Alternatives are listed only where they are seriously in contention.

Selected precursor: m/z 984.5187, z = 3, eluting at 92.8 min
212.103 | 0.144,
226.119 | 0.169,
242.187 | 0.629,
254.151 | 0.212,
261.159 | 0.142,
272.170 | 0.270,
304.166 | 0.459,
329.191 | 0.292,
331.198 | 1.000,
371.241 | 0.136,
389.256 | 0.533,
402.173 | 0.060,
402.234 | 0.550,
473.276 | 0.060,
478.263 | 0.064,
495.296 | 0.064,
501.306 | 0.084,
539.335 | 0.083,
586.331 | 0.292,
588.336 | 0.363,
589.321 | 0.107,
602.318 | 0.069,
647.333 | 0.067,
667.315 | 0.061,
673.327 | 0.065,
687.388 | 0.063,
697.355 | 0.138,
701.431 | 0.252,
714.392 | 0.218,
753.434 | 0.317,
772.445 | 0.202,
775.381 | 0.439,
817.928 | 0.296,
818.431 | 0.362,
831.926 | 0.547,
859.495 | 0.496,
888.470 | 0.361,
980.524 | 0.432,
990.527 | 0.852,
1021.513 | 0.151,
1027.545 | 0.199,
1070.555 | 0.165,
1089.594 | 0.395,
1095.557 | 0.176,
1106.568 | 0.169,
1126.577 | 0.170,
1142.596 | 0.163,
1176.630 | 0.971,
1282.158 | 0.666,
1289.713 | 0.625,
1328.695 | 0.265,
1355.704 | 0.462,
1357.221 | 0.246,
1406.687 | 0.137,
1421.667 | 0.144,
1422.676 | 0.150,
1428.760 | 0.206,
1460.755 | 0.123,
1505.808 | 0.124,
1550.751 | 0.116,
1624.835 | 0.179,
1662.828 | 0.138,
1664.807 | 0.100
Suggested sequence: IKFPNFRDSWNSGIISVMSALSVAPSK, 99%
Formula: C134H211N35O38S
Calculated monoisotopic mass: 2950.5375 Da
Matched intensity: 57%
Cleavages seen: 14 of 26
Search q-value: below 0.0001
Protein: MICOS complex subunit MIC13 (Micos13, Q8R404)
Protein's organism: Mus musculus
Neutral mass: 2950.534 Da
Peak identities: 212.103 = internal PN | 242.187 = b2 | 331.198 = y3 | 371.241 = b3-H2O | 389.256 = b3 | 402.234 = y4 | 501.306 = y5 | 588.336 = y6 | 701.431 = y7 | 772.445 = y8 | 775.381 = b13^2 | 831.926 = b14^2 | 859.495 = y9 | 888.470 = b15^2 | 990.527 = y10 | 1089.594 = y11 | 1176.630 = y12 | 1282.158 = y24^2 | 1289.713 = y13 | 1355.704 = y25^2 | 1662.828 = b14

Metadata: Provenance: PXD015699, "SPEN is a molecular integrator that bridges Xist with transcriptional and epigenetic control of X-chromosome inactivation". Derived from Mus musculus. Sample details: material: nuclear extract; extract: GFP-trap immunoprecipitate. The digestion used trypsin. Spectra from Q Exactive HF-X, fragmentation method HCD.